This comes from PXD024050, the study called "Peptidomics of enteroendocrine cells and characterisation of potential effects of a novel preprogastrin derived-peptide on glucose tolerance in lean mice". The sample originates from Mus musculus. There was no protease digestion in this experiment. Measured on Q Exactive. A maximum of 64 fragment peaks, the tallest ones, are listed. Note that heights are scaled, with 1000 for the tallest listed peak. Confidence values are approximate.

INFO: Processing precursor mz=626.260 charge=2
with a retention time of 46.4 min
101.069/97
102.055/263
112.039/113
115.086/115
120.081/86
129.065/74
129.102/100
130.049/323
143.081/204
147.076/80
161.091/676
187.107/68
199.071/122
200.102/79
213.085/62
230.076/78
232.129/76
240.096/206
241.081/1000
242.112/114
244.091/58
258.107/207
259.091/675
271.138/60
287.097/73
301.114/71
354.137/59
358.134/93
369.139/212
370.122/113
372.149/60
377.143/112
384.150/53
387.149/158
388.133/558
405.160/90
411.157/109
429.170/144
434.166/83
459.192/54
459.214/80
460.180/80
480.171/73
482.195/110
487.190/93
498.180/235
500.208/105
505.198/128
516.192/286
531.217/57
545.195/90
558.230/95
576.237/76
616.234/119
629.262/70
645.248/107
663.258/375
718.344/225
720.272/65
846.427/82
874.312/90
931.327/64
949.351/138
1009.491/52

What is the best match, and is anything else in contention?
1) [+42.0106]-SEEQFGGDGAAAA, probability 0.99

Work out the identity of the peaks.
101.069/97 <?>
102.055/263 <a(1)>
112.039/113 <?>
115.086/115 <?>
120.081/86 <immonium F>
129.065/74 <int. GA>
129.102/100 <?>
130.049/323 <b(1)>
143.081/204 <y(2)-H2O>
147.076/80 <?>
161.091/676 <y(2)>
187.107/68 <?>
199.071/122 <?>
200.102/79 <int. GAA>
213.085/62 <?>
230.076/78 <int. GGD>
232.129/76 <y(3)>
240.096/206 <int. EQ-H2O>
241.081/1000 <b(2)-H2O>
242.112/114 <?>
244.091/58 <int. DGA>
258.107/207 <int. EQ>
259.091/675 <b(2)>
271.138/60 <int. GAAA>
287.097/73 <int. GGDG>
301.114/71 <int. GDGA>
354.137/59 <?>
358.134/93 <?>
369.139/212 <int. EEQ-H2O>
370.122/113 <b(3)-H2O>
372.149/60 <?>
377.143/112 <int. FGGD>
384.150/53 <?>
387.149/158 <int. EEQ>
388.133/558 <b(3)>
405.160/90 <?>
411.157/109 <?>
429.170/144 <?>
434.166/83 <?>
459.192/54 <?>
459.214/80 <?>
460.180/80 <?>
480.171/73 <?>
482.195/110 <?>
487.190/93 <?>
498.180/235 <b(4)-H2O>
500.208/105 <?>
505.198/128 <?>
516.192/286 <b(4)>
531.217/57 <?>
545.195/90 <?>
558.230/95 <?>
576.237/76 <?>
616.234/119 <?>
629.262/70 <?>
645.248/107 <b(5)-H2O>
663.258/375 <b(5)>
718.344/225 <?>
720.272/65 <?>
846.427/82 <?>
874.312/90 <b(8)-H2O>
931.327/64 <?>
949.351/138 <b(9)>
1009.491/52 <?>

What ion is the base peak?
What appears at m/z 241.081 is b(2)-H2O, namely the first 2 residues (SE), charge 1+ after loss of water.